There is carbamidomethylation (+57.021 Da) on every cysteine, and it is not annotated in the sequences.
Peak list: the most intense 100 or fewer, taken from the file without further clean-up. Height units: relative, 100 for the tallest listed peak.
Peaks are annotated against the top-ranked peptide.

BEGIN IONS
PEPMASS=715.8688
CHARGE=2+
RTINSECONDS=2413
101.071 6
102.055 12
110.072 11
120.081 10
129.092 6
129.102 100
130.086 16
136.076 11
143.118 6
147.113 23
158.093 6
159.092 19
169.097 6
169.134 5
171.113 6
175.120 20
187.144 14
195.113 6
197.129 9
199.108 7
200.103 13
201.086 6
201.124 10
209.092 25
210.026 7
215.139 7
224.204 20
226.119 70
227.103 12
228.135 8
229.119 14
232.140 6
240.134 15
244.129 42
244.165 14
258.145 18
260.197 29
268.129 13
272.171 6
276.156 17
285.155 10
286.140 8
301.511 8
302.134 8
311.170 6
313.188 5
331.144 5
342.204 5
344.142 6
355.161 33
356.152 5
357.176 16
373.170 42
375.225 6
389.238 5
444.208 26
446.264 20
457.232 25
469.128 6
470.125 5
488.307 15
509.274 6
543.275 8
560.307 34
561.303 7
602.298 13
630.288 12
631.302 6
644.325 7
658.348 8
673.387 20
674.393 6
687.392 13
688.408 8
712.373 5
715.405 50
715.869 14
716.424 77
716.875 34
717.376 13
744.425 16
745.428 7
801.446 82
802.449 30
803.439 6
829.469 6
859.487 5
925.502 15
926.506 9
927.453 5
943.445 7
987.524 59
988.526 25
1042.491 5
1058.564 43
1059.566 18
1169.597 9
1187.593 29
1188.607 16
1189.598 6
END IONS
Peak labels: y1-H2O+ at 129.102, y8+ at 801.446, b2-H2O+ at 226.119, y9+ at 987.524, y10+ at 1058.564, b2+ at 244.129, b3+ at 373.170, y5+ at 560.307, b3-H2O+ at 355.161, y8+ iso1 at 802.449, b4+ at 444.208, y9+ iso1 at 988.526, y1+ at 147.113, y6+ at 673.387, y4+ at 446.264, imm(W) at 159.092, y2-H2O+ at 258.145, y10+ iso1 at 1059.566, y2+ at 276.156, y1-NH3+ at 130.086, y7+ at 744.425, precursor++ at 715.869, b2-NH3+ at 227.103, imm(E) at 102.055, b5+ at 630.288, internal ING at 285.155, y11-H2O+ at 1169.597, internal IN at 228.135, y5-NH3+ at 543.275, y12++ at 658.348, y7+ iso1 at 745.428, y6+ iso1 at 674.393, internal GL-CO at 143.118, internal GL at 171.113, internal EA at 201.086, y3+ at 389.238, b10+ at 1042.491
Best candidate: DKEAWGAINGLEK (almost certain)
Molecular formula: C63H99N17O21
Precursor mass error: +2.0 ppm
Explained intensity: 54%
Cleavages seen: 12 of 12
Order taken from the database: none

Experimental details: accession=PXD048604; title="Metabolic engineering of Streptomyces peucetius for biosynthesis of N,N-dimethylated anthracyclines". The sample analysed here came from Streptomyces peucetius subsp. caesius. The proteins were cleaved with trypsin. MS/MS on Q Exactive HF, fragmentation by HCD.